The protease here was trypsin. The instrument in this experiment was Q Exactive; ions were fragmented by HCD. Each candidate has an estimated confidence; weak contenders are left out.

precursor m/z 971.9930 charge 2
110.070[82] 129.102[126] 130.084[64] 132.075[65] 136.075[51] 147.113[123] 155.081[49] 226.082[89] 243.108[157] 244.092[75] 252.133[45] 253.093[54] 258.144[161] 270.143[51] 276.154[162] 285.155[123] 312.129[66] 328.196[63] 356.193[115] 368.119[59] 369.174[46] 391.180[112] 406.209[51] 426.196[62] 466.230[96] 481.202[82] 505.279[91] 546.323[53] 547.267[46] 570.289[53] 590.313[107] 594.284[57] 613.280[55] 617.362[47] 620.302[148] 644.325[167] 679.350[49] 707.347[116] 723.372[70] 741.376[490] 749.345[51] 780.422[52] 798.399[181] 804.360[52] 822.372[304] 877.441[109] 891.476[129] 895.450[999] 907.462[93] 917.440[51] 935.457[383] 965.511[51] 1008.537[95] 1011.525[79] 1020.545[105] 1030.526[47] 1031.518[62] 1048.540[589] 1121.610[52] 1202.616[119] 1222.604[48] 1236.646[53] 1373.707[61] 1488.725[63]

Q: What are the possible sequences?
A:
  LGNAVDHDLLPGPPGVDEK	confident, 99%

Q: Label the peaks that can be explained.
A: [(895.450, "y9+"), (1048.540, "b10+"), (741.376, "y7+"), (935.457, "b9+"), (822.372, "b8+"), (798.399, "y8+"), (644.325, "y6+"), (276.154, "y2+"), (258.144, "y2-H2O+"), (243.108, "int GNA"), (129.102, "y1-H2O+"), (285.155, "b3+"), (147.113, "y1+"), (1202.616, "b12+"), (707.347, "b7+"), (356.193, "b4+"), (391.180, "y3+"), (877.441, "y9-H2O+"), (1020.545, "a10+"), (466.230, "int PPGVD"), (1008.537, "y10+"), (907.462, "a9+"), (505.279, "int PGPPGV"), (110.070, "imm. H"), (481.202, "int DHDL"), (723.372, "y7-H2O+"), (130.084, "y1-NH3+"), (328.196, "a4+"), (1488.725, "y14+"), (1031.518, "b10-NH3+"), (1373.707, "y13+"), (368.119, "int DHD"), (253.093, "int DH"), (570.289, "b6+"), (1236.646, "y12+"), (804.360, "b8-H2O+"), (1121.610, "y11+"), (406.209, "int PGPPG"), (917.440, "b9-H2O+"), (679.350, "a7+"), (155.081, "int PG"), (1030.526, "b10-H2O+"), (369.174, "int PGVD"), (547.267, "y5+"), (252.133, "int PGP")]